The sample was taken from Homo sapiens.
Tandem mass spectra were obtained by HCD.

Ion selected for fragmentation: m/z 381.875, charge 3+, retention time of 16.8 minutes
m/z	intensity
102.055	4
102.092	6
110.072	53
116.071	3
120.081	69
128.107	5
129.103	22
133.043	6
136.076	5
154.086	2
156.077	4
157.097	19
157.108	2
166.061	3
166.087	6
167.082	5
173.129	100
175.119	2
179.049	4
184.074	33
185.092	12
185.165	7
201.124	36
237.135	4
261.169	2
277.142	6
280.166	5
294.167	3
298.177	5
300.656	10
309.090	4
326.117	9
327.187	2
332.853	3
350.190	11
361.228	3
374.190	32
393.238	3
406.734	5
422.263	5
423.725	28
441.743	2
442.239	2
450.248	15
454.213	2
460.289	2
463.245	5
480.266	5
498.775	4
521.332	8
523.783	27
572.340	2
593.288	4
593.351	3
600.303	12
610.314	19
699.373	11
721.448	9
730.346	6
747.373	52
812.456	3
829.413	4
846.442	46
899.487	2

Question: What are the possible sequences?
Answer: PSIVHRKC(cam)F (firm)

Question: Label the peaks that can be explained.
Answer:
- 110.072: imm. H
- 120.081: imm. F
- 133.043: imm. C(cam)
- 157.097: a2
- 166.087: y1
- 167.082: b2-H2O
- 173.129: int SI-CO
- 185.092: b2
- 201.124: int SI
- 237.135: int VH
- 280.166: b3-H2O
- 294.167: int HR
- 298.177: b3
- 326.117: y2
- 374.190: y5 2+
- 393.238: int VHR
- 422.263: int HRK
- 423.725: y6 2+
- 454.213: y3
- 480.266: y7 2+
- 521.332: int VHRK
- 523.783: y8 2+
- 593.288: y4-NH3
- 610.314: y4
- 730.346: y5-NH3
- 747.373: y5
- 829.413: y6-NH3
- 846.442: y6